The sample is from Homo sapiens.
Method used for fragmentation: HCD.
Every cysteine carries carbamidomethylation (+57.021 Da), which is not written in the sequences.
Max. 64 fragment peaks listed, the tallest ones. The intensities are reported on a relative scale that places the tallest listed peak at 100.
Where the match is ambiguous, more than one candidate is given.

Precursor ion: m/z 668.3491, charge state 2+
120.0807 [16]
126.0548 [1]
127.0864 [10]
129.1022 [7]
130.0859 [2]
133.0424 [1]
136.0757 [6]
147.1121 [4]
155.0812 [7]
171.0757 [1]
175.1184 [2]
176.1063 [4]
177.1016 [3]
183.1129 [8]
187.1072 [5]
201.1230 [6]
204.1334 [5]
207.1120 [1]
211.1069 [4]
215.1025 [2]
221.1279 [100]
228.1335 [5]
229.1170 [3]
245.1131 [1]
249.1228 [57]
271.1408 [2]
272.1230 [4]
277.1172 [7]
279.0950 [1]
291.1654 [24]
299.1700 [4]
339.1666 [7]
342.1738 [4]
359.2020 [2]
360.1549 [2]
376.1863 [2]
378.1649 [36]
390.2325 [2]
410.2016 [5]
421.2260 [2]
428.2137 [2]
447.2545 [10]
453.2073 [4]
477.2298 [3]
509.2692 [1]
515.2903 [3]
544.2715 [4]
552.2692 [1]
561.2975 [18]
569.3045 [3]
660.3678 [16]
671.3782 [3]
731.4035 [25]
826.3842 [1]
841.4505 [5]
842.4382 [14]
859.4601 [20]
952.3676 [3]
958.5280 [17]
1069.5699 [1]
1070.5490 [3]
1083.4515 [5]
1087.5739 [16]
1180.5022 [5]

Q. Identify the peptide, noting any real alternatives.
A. TFEVQAVNGVSGK
Confidence in the match: 0.99
Runners-up: none in contention

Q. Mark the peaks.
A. 120.0807 (F immonium); 129.1022 (y1-H2O); 130.0859 (y1-NH3); 147.1121 (y1); 187.1072 (y2-NH3); 201.1230 (int(EV-CO)); 204.1334 (y2); 211.1069 (int(EV-H2O)); 221.1279 (a2); 228.1335 (int(VQ)); 229.1170 (int(EV)); 249.1228 (b2); 271.1408 (int(VNG)); 277.1172 (int(FE)); 291.1654 (y3); 299.1700 (int(VQA)); 342.1738 (int(AVNG)); 360.1549 (b3-H2O); 376.1863 (int(FEV)); 378.1649 (b3); 390.2325 (y4); 421.2260 (y9-H2O^2); 428.2137 (int(EVQA)); 447.2545 (y5); 477.2298 (b4); 544.2715 (y6-NH3); 561.2975 (y6); 660.3678 (y7); 731.4035 (y8); 841.4505 (y9-H2O); 842.4382 (y9-NH3); 859.4601 (y9); 958.5280 (y10); 1069.5699 (y11-H2O); 1070.5490 (y11-NH3); 1087.5739 (y11)

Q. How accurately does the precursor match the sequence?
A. Compared with the calculated m/z (668.3488), the error amounts to +0.5 ppm.

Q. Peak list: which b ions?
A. b2, b3 and b4.

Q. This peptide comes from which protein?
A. Ephrin type-B receptor 3 (EPHB3, P54753), residues 422 to 434.

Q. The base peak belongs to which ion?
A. That's a2 at m/z 221.1279, in other words the first 2 residues (TF), charge 1+, minus CO.